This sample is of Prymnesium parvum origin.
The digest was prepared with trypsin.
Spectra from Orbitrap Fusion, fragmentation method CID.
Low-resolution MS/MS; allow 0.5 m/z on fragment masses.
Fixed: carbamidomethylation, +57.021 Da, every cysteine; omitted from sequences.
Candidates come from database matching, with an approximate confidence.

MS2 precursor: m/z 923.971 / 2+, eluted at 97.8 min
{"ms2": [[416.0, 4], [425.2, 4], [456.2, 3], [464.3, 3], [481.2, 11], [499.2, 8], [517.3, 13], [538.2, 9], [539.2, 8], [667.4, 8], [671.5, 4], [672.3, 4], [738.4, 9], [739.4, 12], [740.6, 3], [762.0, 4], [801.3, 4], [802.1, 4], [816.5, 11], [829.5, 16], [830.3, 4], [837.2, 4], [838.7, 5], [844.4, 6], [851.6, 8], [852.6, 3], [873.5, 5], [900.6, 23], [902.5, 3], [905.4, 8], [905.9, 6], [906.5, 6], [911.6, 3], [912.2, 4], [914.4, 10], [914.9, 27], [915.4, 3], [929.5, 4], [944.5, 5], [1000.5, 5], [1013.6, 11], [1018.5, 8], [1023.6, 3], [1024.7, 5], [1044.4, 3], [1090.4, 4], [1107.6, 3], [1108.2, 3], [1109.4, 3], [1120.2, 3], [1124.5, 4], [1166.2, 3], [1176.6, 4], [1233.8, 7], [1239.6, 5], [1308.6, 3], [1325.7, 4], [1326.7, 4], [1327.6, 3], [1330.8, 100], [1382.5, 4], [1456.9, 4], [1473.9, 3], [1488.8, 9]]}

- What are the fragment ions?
  499.2 = b5-H2O; 517.3 = b5; 829.5 = y7; 830.3 = y7 13C; 873.5 = y16^2+; 900.6 = y8; 914.9 = parent-H2O^2+; 929.5 = b9-H2O; 1000.5 = b10-H2O; 1013.6 = y9; 1018.5 = b10; 1176.6 = y10; 1233.8 = y11; 1325.7 = b13-H2O; 1330.8 = y12; 1456.9 = b14; 1488.8 = y14

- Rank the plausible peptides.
  TPCGTPGYIAPEVLIMK 99%

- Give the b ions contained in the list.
  b5, b10 and b14.

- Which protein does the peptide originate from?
  Protein kinase domain-containing protein (AB1Y20_019018, A0AB34JT94), residues 177 to 193.